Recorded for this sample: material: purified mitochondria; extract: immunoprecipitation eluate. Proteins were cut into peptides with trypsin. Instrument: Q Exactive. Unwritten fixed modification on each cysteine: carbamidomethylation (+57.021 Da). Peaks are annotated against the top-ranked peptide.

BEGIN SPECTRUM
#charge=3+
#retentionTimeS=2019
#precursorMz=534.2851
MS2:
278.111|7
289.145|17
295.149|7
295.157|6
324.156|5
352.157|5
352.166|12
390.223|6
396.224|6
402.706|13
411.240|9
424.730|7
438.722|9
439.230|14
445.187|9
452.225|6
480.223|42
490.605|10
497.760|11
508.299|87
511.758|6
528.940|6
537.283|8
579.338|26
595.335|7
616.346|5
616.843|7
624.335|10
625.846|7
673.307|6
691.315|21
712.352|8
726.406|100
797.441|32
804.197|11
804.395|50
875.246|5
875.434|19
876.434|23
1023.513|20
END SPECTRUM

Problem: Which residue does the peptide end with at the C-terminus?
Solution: Arginine [R].

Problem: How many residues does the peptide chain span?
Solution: Its length is 14 residues.

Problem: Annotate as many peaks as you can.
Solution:
| m/z | ion |
|---|---|
| 289.145 | b(5)^2 |
| 295.149 | y(2)-NH3 |
| 352.166 | b(3) |
| 396.224 | int. PNLA |
| 402.706 | b(7)^2 |
| 411.240 | y(3) |
| 439.230 | int. VQPN |
| 452.225 | a(4) |
| 480.223 | b(4) |
| 508.299 | y(4) |
| 511.758 | b(9)^2 |
| 579.338 | y(5) |
| 673.307 | b(6)-H2O |
| 691.315 | b(6) |
| 726.406 | y(6) |
| 797.441 | y(7) |
| 804.395 | b(7) |
| 875.434 | b(8) |

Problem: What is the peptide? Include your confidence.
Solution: {"DHVQPNLAFAPVHR": 0.99}

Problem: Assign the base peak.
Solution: mz=726.406; ion=y(6); description=the last 6 residues (FAPVHR), charge 1+